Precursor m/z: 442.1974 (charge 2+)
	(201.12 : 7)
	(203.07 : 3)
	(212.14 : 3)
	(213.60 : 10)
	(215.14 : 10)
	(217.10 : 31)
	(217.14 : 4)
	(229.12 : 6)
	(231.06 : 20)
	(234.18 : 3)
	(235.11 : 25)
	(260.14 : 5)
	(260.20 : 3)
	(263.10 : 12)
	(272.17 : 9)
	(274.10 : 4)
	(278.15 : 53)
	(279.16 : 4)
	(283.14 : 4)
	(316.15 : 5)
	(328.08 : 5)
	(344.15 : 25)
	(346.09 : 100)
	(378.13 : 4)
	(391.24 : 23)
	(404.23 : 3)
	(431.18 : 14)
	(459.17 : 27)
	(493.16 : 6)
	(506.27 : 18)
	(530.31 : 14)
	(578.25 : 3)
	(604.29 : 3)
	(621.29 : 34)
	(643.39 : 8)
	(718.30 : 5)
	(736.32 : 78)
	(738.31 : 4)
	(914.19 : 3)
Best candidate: FDDDLMK, secure
Modifications: none | Intensity explained: 69% | Cleavages seen: 5 of 6 | Protein match: Long-chain-fatty-acid--CoA ligase 5 (Acsl5, O88813) | Position in protein: 215-221
Explained peaks:
int. DDD	346.09
y6+	736.32
y2+	278.15
y5+	621.29
int. DDDL	459.17
a2+	235.11
y3+	391.24
int. DD	231.06
y4+	506.27
b2+	263.10
int. DL	229.12
b4+	493.16
y6-H2O+	718.30
b3+	378.13

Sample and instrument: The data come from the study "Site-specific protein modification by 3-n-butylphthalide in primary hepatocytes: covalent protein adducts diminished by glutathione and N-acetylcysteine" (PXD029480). In terms of species, the sample is from Rattus norvegicus. Protease: trypsin. Acquired on Q Exactive HF-X.